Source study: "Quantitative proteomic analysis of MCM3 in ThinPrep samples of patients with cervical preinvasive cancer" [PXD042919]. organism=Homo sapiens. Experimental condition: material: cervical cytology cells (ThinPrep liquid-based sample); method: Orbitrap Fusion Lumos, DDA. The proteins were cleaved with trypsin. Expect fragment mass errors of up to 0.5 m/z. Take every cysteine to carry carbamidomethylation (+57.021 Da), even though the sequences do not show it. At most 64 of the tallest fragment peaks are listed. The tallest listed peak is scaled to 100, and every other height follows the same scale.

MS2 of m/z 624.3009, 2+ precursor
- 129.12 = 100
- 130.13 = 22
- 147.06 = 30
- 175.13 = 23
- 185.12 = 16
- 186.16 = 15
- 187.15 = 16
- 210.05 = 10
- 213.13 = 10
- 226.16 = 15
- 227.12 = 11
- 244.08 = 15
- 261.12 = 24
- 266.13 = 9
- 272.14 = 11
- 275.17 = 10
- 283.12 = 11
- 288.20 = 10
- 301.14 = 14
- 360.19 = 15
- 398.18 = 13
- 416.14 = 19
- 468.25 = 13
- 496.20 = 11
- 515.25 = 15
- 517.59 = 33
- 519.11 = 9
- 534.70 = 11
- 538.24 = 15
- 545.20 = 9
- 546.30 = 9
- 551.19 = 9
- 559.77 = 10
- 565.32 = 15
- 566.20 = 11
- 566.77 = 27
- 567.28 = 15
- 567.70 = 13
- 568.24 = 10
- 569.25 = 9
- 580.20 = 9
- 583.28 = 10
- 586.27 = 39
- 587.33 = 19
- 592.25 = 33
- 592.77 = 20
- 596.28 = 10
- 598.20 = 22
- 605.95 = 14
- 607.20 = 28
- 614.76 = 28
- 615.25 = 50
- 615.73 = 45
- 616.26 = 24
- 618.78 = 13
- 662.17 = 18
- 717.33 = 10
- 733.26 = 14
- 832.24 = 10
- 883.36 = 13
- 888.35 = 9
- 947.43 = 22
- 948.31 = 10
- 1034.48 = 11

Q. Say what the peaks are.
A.
| m/z | ion |
|---|---|
| 147.06 | y(1) |
| 261.12 | y(2) |
| 360.19 | y(3) |
| 586.27 | y(5) |
| 733.26 | y(6) |
| 947.43 | y(8) |
| 538.24 | y(9)(2+) |
| 566.77 | y(10)(2+) |
| 301.14 | b(3) |
| 416.14 | b(4) |
| 515.25 | b(5) |
| 662.17 | b(6) |
| 888.35 | b(8) |
| 129.12 | y(1)-H2O |
| 244.08 | y(2)-NH3 |
| 283.12 | b(3)-H2O |
| 398.18 | b(4)-H2O |
| 615.25 | precursor-H2O(2+) |
| 587.33 | y(5) iso1 |
| 948.31 | y(8) iso1 |

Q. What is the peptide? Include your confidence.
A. DGKDVM[Oxidation]PEVNK
Confidence: near certain, 99%
Other possibilities: n/a